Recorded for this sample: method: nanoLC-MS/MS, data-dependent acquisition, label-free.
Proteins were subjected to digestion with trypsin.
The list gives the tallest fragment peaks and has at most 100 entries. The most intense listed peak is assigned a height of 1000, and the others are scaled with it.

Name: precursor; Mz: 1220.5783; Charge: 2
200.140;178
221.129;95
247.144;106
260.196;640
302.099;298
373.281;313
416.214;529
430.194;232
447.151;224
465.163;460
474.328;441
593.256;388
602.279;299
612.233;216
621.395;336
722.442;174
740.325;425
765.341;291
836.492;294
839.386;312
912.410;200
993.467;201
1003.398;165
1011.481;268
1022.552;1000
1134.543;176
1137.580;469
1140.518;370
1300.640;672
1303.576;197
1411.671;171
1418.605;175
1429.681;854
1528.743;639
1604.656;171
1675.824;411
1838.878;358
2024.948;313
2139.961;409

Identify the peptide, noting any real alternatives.
TAKDGEYFVEYDGENTFTILK 99%

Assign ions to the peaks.
int AK at 200.140; int FV at 247.144; y2 at 260.196; int DGE at 302.099; y3 at 373.281; b4 at 416.214; int KDGE at 430.194; int DGEY at 465.163; y4 at 474.328; b6 at 602.279; y5 at 621.395; y6 at 722.442; b7 at 765.341; y7 at 836.492; b8 at 912.410; b9-H2O at 993.467; b9 at 1011.481; y9 at 1022.552; y19++ at 1134.543; y10 at 1137.580; b10 at 1140.518; y11 at 1300.640; b11 at 1303.576; y12-H2O at 1411.671; b12 at 1418.605; y12 at 1429.681; y13 at 1528.743; b14 at 1604.656; y14 at 1675.824; y15 at 1838.878; y17 at 2024.948; y18 at 2139.961